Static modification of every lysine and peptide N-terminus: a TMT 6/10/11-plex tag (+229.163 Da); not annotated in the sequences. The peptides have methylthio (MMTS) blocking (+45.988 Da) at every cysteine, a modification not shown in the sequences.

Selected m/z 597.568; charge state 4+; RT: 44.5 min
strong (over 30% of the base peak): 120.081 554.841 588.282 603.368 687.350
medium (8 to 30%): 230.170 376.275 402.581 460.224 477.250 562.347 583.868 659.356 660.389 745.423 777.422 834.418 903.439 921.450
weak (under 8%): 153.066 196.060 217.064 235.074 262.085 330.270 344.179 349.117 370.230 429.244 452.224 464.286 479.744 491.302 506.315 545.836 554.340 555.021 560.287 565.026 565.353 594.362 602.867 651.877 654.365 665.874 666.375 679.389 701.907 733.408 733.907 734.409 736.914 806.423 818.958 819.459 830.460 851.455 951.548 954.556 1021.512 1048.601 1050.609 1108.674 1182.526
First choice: DDQVFSM(ox)NPPKYDK
Est. probability: 99%
Modified residues: oxidation on M7 | Theoretical neutral mass: 2386.2447 Da | Intensity explained: 81% | Backbone bonds with an ion: 12 of 13 | Protein match: Myosin-4 (Myh4, Q5SX39) | Residues: 74-87 | Precursor neutral mass: 2386.243 Da | Order not shown by the fragments: D1-D2
Annotated peaks: 376.275 [y1]; 491.302 [y2]; 654.365 [y3]; 506.315 [y4 2+]; 1108.674 [y5]; 554.841 [y5 2+]; 370.230 [y5 3+]; 603.368 [y6 2+]; 402.581 [y6 3+]; 660.389 [y7 2+]; 733.907 [y8 2+]; 777.422 [y9 2+]; 460.224 [b2]; 588.282 [b3]; 687.350 [b4]; 834.418 [b5]; 921.450 [b6]; 1182.526 [b8]; 545.836 [y5-H2O 2+]; 594.362 [y6-H2O 2+]; 651.877 [y7-NH3 2+]; 701.907 [y8-CH4SO 2+]; 745.423 [y9-CH4SO 2+]; 903.439 [b6-H2O]; 560.287 [a3]; 659.356 [a4]; 806.423 [a5]; 217.064 [int SM(ox)-H2O]; 235.074 [int SM(ox)]; 262.085 [int M(ox)N]; 349.117 [int SM(ox)N]; 733.408 [int PKYD]; 830.460 [int PPKYD]; 120.081 [immonium F]; 230.170 [intact tag]; 734.409 [y8 2+ iso1]

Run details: Species of origin: Mus musculus. Conditions of this sample: strain: C57BL/6J; material: quadriceps muscle; extract: TiO2 phosphopeptide enrichment (acetyl-lysine flow-through); sex: female; mixed groups: young, aged, aged + Corylin, pooled reference. The protein sample was treated with trypsin for digestion. MS/MS acquired on Orbitrap Fusion Lumos.